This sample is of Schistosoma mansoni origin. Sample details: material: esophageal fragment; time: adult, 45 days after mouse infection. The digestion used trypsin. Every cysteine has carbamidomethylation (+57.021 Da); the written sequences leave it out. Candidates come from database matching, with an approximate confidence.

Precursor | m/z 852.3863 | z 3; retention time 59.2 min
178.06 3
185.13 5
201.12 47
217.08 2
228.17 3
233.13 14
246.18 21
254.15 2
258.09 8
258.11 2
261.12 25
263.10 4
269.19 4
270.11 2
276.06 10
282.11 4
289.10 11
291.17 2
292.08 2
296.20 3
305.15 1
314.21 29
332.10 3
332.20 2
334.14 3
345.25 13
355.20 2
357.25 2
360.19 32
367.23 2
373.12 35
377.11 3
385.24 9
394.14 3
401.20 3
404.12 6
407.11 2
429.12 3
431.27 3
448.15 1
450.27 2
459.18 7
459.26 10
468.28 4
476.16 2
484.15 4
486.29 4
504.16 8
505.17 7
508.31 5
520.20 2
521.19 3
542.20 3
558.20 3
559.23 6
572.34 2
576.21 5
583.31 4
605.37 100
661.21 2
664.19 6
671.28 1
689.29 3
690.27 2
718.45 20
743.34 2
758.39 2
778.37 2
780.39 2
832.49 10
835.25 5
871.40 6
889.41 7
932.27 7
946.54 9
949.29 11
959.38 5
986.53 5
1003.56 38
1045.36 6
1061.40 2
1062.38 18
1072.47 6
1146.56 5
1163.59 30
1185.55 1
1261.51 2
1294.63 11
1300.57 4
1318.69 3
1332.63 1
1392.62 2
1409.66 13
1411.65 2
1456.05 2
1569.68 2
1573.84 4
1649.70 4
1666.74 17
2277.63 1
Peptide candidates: {"SLLATDCQPCDMCGNNLPYVVK": "99%"}
PTMs: only the fixed ones; Molecular formula: C106H171N29O36S4; Calculated mass: 2554.1324 Da; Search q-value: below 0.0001; Measured neutral mass: 2554.137 Da; Residues the ladder does not order: S1-L2, D6-Q8, V21-K22
Annotated peaks:
185.13 → internal LA
201.12 → b2
217.08 → internal TD
228.17 → y2-H2O
233.13 → internal PY-CO
246.18 → y2
258.09 → internal PC
261.12 → internal PY
276.06 → internal DC
289.10 → internal CQ
292.08 → internal MC
296.20 → b3-H2O
314.21 → b3
332.10 → internal CGN
345.25 → y3
357.25 → a4
360.19 → internal PYV
367.23 → b4-H2O
373.12 → internal PCD
377.11 → internal TDC
385.24 → b4
401.20 → internal LATD
404.12 → internal DCQ
407.11 → internal CDM
448.15 → internal ATDC
459.26 → internal PYVV
468.28 → b5-H2O
486.29 → b5
504.16 → internal PCDM
505.17 → internal TDCQ
508.31 → y4
583.31 → b6-H2O
605.37 → y5
664.19 → internal PCDMC
718.45 → y6
743.34 → b7-H2O
832.49 → y7
871.40 → b8-H2O
889.41 → b8
946.54 → y8
986.53 → y9-NH3
1003.56 → y9
1146.56 → y10-NH3
1163.59 → y10
1261.51 → b11
1294.63 → y11
1392.62 → y12-NH3
1409.66 → y12
1569.68 → y13
1649.70 → y14-NH3
1666.74 → y14
Apparently also in the isolation window: FDAADIIDECASYSK, charge 2, m/z 852.87; its peaks: b2 263.10, b3 334.14, b5 520.20, y8 959.38, y9 1072.47, y10 1185.55, y11 1300.57